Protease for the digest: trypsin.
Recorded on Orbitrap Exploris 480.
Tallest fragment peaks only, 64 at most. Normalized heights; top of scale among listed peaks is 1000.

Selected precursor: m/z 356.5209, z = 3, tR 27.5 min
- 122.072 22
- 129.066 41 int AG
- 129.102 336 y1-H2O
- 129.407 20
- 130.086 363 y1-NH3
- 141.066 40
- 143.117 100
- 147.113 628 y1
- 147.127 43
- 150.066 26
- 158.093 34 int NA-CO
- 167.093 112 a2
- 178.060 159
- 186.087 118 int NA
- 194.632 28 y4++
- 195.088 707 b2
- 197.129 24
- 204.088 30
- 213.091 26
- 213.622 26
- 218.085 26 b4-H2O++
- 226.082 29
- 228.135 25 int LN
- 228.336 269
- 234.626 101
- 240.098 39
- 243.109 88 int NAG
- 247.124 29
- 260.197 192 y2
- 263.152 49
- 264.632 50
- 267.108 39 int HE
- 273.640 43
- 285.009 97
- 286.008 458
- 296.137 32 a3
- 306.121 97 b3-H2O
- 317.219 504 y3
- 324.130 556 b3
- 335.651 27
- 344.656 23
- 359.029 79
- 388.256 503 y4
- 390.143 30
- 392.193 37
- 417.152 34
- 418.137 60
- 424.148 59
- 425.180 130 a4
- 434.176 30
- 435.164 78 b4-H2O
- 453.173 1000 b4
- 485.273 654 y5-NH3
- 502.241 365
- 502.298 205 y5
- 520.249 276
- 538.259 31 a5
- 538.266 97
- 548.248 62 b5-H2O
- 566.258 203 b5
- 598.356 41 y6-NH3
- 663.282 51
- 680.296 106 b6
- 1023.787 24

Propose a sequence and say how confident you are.
1. GHEELNAGLK - 99%

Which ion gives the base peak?
The peak at m/z 453.173 is the ion b4, which here means the first 4 residues (GHEE), charge 1+.

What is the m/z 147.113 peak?
That peak, m/z 147.113, is y1: the last residue (K), charge 1+.